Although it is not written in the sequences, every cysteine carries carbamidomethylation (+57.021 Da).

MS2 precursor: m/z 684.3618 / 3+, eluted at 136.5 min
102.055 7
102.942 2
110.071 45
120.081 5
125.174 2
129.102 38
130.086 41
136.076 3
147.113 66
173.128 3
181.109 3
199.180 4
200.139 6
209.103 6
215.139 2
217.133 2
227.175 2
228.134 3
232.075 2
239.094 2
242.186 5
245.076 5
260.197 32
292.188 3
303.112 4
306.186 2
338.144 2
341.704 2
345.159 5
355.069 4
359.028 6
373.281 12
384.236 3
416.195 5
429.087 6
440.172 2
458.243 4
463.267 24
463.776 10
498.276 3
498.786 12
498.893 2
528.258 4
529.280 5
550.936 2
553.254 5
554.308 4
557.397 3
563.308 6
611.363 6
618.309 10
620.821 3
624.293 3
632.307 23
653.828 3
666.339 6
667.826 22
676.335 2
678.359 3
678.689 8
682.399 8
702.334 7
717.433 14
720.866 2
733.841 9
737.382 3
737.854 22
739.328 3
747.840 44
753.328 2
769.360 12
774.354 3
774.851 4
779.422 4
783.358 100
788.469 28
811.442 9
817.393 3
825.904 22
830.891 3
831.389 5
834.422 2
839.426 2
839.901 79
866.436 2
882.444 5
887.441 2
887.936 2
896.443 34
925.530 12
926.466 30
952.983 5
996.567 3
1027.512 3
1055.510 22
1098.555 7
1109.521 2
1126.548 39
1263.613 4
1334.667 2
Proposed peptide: NLRNLAEDEAHACAILIK
Match probability: 0.99
Calculated mass: 2050.0630 Da | Cleavages seen: 16 of 17 | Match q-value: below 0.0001 | Protein: Lethal(2) giant larvae protein homolog 1 (LLGL1, Q15334) | Species: Homo sapiens | Order not fixed by the main ion series: N1-L2
Labelled peaks:
| m/z | ion |
|---|---|
| 102.055 | immonium E |
| 110.071 | immonium H |
| 129.102 | y1-H2O |
| 130.086 | y1-NH3 |
| 147.113 | y1 |
| 181.109 | int(AH-CO) |
| 199.180 | int(IL-CO) |
| 200.139 | a2 |
| 209.103 | int(AH) |
| 227.175 | int(IL) |
| 228.134 | b2 |
| 232.075 | int(AC) |
| 242.186 | y2-H2O |
| 245.076 | int(ED) |
| 260.197 | y2 |
| 303.112 | int(ACA) |
| 306.186 | b5 2+ |
| 338.144 | int(EAH) |
| 341.704 | b6 2+ |
| 345.159 | int(CAI) |
| 373.281 | y3 |
| 384.236 | b3 |
| 416.195 | int(ACAI) |
| 440.172 | int(AHAC) |
| 458.243 | int(CAIL) |
| 463.267 | y8 2+ |
| 498.276 | b4 |
| 498.786 | y9 2+ |
| 528.258 | b9 2+ |
| 557.397 | y5 |
| 563.308 | y10 2+ |
| 611.363 | b5 |
| 620.821 | y11 2+ |
| 632.307 | b11 2+ |
| 667.826 | b12 2+ |
| 676.335 | y12-H2O 2+ |
| 678.359 | precursor-H2O 3+ |
| 678.689 | precursor-NH3 3+ |
| 682.399 | b6 |
| 717.433 | y6 |
| 720.866 | y13 2+ |
| 739.328 | b13-NH3 2+ |
| 747.840 | b13 2+ |
| 774.354 | b14-H2O 2+ |
| 774.851 | b14-NH3 2+ |
| 783.358 | b14 2+ |
| 788.469 | y7 |
| 811.442 | b7 |
| 825.904 | y15-NH3 2+ |
| 830.891 | b15-H2O 2+ |
| 831.389 | b15-NH3 2+ |
| 834.422 | y15 2+ |
| 839.901 | b15 2+ |
| 887.441 | b16-H2O 2+ |
| 887.936 | b16-NH3 2+ |
| 896.443 | b16 2+ |
| 925.530 | y8 |
| 926.466 | b8 |
| 952.983 | b17 2+ |
| 996.567 | y9 |
| 1027.512 | a9 |
| 1055.510 | b9 |
| 1098.555 | a10 |
| 1109.521 | b10-NH3 |
| 1126.548 | b10 |
| 1263.613 | b11 |

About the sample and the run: Material from Homo sapiens was analysed. Peptides were produced with trypsin as the protease. Fragment ions were generated by HCD.